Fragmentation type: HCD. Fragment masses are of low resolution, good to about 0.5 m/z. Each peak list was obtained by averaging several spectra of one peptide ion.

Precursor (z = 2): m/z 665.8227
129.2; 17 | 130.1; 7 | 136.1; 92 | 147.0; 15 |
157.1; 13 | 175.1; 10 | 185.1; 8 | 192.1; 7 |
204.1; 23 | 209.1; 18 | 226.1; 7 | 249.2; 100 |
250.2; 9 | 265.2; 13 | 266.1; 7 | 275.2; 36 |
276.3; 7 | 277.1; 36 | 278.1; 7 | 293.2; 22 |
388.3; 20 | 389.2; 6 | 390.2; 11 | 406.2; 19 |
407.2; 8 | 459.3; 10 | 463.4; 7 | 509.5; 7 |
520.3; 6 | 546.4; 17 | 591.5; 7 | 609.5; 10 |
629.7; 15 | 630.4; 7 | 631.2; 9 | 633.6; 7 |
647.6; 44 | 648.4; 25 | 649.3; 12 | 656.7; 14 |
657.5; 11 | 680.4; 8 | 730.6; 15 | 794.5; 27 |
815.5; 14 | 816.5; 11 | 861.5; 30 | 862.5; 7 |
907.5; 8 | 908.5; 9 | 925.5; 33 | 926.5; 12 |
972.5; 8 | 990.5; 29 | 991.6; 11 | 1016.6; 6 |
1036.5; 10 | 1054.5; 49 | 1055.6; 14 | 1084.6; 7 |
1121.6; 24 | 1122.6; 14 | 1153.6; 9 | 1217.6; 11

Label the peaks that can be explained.
y1 147.0
y2 204.1
y3 275.2
y4 388.3
y5 459.3
y6 546.4
y7 647.6
y8 794.5
y9 925.5
y9 2+ 463.4
y10 1054.5
y11 1217.6
y11 2+ 609.5
b2 277.1
b3 406.2
y1-H2O 129.2
y7-NH3 630.4
y9-H2O 907.5
y9-NH3 908.5
y10-H2O 1036.5
b4-NH3 520.3
a2 249.2
precursor-H2O 2+ 656.7
imm(Y) 136.1
y4 isotope 389.2
y9 isotope 926.5
y10 isotope 1055.6

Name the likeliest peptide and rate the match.
1. IYEMM[Oxidation]TSAIAGK - very high

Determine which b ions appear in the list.
b2 and b3.